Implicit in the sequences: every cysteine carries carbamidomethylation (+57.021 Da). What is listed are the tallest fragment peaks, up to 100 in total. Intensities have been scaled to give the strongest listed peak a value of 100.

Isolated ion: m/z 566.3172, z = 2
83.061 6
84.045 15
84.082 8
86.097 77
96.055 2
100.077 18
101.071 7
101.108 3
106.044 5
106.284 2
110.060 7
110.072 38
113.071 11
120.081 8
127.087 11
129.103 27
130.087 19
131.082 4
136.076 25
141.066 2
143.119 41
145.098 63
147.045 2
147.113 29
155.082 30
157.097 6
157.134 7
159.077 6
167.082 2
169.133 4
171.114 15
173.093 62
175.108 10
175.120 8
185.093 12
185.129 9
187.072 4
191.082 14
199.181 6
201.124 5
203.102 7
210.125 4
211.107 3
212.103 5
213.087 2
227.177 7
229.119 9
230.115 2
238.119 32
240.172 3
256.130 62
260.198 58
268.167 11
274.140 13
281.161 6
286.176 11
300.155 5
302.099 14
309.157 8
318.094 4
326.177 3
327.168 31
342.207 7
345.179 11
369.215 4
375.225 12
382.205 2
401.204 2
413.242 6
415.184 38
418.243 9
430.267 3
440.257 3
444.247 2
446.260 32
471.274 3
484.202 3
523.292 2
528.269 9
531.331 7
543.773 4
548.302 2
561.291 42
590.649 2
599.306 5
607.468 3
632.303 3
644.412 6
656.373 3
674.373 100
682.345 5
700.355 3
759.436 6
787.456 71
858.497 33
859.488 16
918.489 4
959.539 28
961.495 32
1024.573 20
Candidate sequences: {"ATTAILDADLK": 0.99}
Modifications: none
Calculated mass: 1130.6183 Da
Precursor error: +1.4 ppm
Cleavages seen: 9 of 10
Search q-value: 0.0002
Precursor neutral mass: 1130.620 Da
Residues the ladder does not order: A1-T2
Peaks accounted for:
84.082: K-17 immonium
86.097: L/I immonium
101.108: K immonium
129.103: y1-18
130.087: y1-17
145.098: a2
147.113: y1
155.082: b2-18
157.134: internal AI-28
159.077: internal DA-28
173.093: b2
175.108: internal TT-28
185.093: internal TT-18
185.129: internal AI
187.072: internal DA
199.181: internal IL-28
201.124: internal LD-28
203.102: internal TT
227.177: internal IL
229.119: internal LD
256.130: b3-18
260.198: y2
268.167: internal TAI-18
274.140: b3
286.176: internal TAI
300.155: internal LDA
302.099: internal DAD
327.168: b4-18
345.179: b4
375.225: y3
413.242: internal AILD
415.184: internal LDAD
440.257: b5-18
446.260: y4
471.274: y9-18^2+
561.291: y5
674.373: y6
787.456: y7
858.497: y8
959.539: y9

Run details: The specimen is from Streptomyces rimosus subsp. rimosus. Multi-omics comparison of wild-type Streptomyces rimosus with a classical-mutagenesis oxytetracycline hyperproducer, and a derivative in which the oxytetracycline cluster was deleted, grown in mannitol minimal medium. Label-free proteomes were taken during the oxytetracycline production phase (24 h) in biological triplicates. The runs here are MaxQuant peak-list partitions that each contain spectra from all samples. Sample details: material: cells. The digesting enzyme was trypsin. Measured on Q Exactive HF. Peaks come from MaxQuant's processed lists, in which most multiply charged fragments are given as 1+.